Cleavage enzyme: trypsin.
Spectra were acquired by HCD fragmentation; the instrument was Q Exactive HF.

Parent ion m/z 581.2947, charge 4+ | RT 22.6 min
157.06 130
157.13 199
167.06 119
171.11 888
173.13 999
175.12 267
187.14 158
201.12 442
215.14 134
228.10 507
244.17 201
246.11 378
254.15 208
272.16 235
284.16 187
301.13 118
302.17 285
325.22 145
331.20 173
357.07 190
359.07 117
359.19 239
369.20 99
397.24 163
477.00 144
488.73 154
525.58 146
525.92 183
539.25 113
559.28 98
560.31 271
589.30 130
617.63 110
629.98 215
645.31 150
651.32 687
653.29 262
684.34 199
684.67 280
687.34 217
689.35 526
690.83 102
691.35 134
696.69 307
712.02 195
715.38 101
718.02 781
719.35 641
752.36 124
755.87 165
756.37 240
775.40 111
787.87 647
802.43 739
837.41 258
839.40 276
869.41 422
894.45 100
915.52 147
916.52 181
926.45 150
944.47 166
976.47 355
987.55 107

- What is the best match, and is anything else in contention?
  AVTVTLYHGGFVTHSVHM(+15.99)GHR
Est. probability: 99%

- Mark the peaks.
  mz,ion
173.13,VT-CO internal
171.11,b2+
718.02,y19+++
651.32,y17+++
787.87,y14++
719.35,y13++
201.12,VT internal
869.41,y15++
302.17,TVT internal
684.67,y18+++ iso1
839.40,y7+
175.12,y1+
653.29,y5+
837.41,y15-CH4SO++
756.37,y14-CH4SO++ iso1
272.16,b3+
687.34,y13-CH4SO++
254.15,b3-H2O+
244.17,a3+
684.34,y18+++
284.16,TVT-H2O internal
525.92,y14+++ iso1
755.87,y14-CH4SO++
187.14,TL-CO internal
488.73,y8++
525.58,y14+++
215.14,TL internal
589.30,y5-CH4SO+
752.36,y6+
301.13,YH internal
539.25,y9++
775.40,y7-CH4SO+
617.63,y16+++
690.83,y12++
369.20,y3+
Likely interfering peptide: SSAILESQTPK [z=2] - b3+ 246.11, b4+ 359.19, y5+ 560.31, y6+ 689.35, y7+ 802.43, y8+ 915.52